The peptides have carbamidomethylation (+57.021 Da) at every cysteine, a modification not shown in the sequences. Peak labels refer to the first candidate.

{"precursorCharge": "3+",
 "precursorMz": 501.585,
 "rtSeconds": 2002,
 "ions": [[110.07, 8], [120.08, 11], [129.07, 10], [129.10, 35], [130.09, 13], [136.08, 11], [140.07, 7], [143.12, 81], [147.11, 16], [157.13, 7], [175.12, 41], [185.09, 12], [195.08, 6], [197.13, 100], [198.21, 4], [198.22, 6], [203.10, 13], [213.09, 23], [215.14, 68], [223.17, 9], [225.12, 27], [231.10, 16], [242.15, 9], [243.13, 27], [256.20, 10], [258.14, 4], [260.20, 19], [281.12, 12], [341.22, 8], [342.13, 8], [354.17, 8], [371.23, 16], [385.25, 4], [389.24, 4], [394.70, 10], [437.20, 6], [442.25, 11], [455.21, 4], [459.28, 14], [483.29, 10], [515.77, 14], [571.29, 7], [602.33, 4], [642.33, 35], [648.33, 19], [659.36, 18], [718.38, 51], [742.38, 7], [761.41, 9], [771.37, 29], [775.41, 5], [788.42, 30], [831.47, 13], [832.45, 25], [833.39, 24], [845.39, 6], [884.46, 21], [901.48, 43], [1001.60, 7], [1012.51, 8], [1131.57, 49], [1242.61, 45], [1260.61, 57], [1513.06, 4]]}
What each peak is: 175.12 (y1), 203.10 (int. ET-CO), 213.09 (int. ET-H2O), 215.14 (a2), 225.12 (b2-H2O), 231.10 (int. ET), 243.13 (b2), 354.17 (b3-H2O), 394.70 (y6++), 442.25 (y3-NH3), 455.21 (b4-H2O), 459.28 (y3), 515.77 (y8++), 571.29 (y4-NH3), 642.33 (y5-NH3), 659.36 (y5), 771.37 (y6-NH3), 884.46 (y7-NH3), 901.48 (y7), 1012.51 (y8-H2O), 1131.57 (y9), 1242.61 (y10-H2O), 1260.61 (y10)
Sequence: ELETELEAEQRR (0.99)
Modified residues: none; Chemical formula: C61H103N19O25; Monoisotopic mass: 1501.7372 Da; Explained intensity: 47%; Backbone bonds with an ion: 8 of 11; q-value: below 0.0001

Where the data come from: Species of origin: Schistosoma mansoni. The sample: material: esophageal fragment of adult worm; time: adult, 45 days after mouse infection. Protein cleavage by trypsin. These spectra were measured on Q Exactive HF.